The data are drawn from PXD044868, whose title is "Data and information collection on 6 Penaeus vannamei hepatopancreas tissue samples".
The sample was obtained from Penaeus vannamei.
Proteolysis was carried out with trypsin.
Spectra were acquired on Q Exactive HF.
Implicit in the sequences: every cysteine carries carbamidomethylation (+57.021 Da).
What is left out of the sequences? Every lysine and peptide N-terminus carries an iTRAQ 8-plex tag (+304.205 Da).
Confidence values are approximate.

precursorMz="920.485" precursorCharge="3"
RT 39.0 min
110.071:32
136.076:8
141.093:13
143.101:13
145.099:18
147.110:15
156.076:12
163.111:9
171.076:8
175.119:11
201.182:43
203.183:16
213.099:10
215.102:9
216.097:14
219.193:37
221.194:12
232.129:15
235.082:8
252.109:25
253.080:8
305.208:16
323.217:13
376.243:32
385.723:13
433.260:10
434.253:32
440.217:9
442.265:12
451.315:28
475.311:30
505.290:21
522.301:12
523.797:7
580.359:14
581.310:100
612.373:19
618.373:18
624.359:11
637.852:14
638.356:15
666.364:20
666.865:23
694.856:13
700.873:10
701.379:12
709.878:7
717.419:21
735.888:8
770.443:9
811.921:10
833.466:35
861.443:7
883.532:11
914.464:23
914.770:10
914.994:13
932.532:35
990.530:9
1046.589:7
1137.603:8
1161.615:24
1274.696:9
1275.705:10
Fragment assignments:
mz,ion
110.07,immonium H
434.25,b1
451.32,y1
505.29,b2
580.36,y2
618.37,b3
694.86,y8 2+
717.42,y3
811.92,b13 2+
833.47,b5
914.46,y13 2+
932.53,b6
990.53,y5
1137.60,y6
Potential peptides:
* EALTNVPGGIDHNFCIHEK (confidence 0.99)
Mods: only the fixed ones
Molecular formula: C107[13C]14H191N33[15N]2O36S
Calculated mass: 2758.4322 Da
Matched intensity: 27%
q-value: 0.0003
Source protein: Aldose 1-epimerase (C7M84_011489, A0A3R7MME0)